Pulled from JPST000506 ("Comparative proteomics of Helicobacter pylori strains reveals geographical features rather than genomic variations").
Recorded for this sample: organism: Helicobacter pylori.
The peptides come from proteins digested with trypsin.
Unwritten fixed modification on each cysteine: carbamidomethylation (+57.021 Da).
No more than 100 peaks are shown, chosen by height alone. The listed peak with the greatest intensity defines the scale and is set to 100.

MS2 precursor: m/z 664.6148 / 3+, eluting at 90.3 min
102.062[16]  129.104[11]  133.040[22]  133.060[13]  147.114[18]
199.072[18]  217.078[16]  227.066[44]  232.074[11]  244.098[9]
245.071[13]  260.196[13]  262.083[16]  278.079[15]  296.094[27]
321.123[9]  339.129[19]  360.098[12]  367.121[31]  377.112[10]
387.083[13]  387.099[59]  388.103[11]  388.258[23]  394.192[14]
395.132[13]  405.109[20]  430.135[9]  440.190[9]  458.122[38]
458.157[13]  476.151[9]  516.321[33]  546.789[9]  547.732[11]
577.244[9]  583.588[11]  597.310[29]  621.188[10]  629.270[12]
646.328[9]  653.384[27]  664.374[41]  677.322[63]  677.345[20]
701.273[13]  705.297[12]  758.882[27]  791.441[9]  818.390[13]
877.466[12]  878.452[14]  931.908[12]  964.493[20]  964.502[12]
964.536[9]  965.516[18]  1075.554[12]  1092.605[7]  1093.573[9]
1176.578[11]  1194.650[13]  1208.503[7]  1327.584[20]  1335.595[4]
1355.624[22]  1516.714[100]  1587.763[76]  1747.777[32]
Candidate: EDCAYCTQSSHHQGAIK
Conf.: 99%
Also possible: none found
Elemental formula: C80H122N26O30S2 | Precursor error: -1.8 ppm | Intensity explained: 51% | Bonds covered: 14 of 16 | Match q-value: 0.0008 | Protein's organism: Helicobacter pylori | Neutral mass: 1990.823 Da | Residues whose order the peaks leave open: S10-H11, G14-A15
Ions assigned:
- 147.114: y(1)
- 260.196: y(2)
- 388.258: y(4)
- 516.321: y(5)
- 653.384: y(6)
- 877.466: y(8)
- 964.493: y(9)
- 546.789: y(10)²⁺
- 597.310: y(11)²⁺
- 677.322: y(12)²⁺
- 1516.714: y(13)
- 1587.763: y(14)
- 1747.777: y(15)
- 931.908: y(16)²⁺
- 405.109: b(3)
- 476.151: b(4)
- 129.104: y(1)-H2O
- 1075.554: y(10)-NH3
- 1176.578: y(11)-NH3
- 227.066: b(2)-H2O
- 387.099: b(3)-H2O
- 621.188: b(5)-H2O
- 217.078: a(2)
- 377.112: a(3)
- 440.190: int QSSH
- 388.103: b(3)-H2O M+1